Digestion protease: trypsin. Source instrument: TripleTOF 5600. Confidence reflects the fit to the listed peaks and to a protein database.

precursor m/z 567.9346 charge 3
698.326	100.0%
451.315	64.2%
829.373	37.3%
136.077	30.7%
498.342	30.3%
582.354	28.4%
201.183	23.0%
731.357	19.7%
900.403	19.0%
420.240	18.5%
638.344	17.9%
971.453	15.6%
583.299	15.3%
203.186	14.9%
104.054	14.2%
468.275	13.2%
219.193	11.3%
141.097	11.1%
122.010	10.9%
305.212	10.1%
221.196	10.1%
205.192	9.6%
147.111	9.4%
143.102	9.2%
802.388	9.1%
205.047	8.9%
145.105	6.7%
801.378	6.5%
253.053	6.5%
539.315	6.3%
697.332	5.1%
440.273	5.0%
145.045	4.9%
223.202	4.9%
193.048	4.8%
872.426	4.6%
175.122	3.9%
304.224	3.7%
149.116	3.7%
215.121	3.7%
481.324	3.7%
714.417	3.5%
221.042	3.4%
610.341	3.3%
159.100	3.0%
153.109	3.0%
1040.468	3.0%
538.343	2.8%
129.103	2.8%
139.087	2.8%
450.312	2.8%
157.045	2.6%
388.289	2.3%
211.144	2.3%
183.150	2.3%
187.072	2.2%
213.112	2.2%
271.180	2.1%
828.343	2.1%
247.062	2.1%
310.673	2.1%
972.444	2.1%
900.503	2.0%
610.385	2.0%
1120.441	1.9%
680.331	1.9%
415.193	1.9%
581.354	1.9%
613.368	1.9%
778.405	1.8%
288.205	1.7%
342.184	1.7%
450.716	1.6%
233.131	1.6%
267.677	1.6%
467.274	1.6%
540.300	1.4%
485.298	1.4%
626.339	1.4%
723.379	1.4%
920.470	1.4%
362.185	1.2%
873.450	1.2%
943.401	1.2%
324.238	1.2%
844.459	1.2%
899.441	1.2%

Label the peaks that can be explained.
  104.054 imm M
  136.077 imm Y
  221.042 internal AC[Methylthio]
  305.212 tag ion
  440.273 a(1)+
  451.315 y(1)+
  468.275 b(1)+
  582.354 y(2)+
  583.299 b(2)+
  698.326 b(3)+
  731.357 y(3)+
  802.388 y(4)+
  829.373 b(4)+
  900.403 b(5)+
  971.453 b(6)+
  1120.441 b(7)+

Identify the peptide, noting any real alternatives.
{"[iTRAQ8plex]-YDDMAAC[Methylthio]MK[iTRAQ8plex]": "confident"}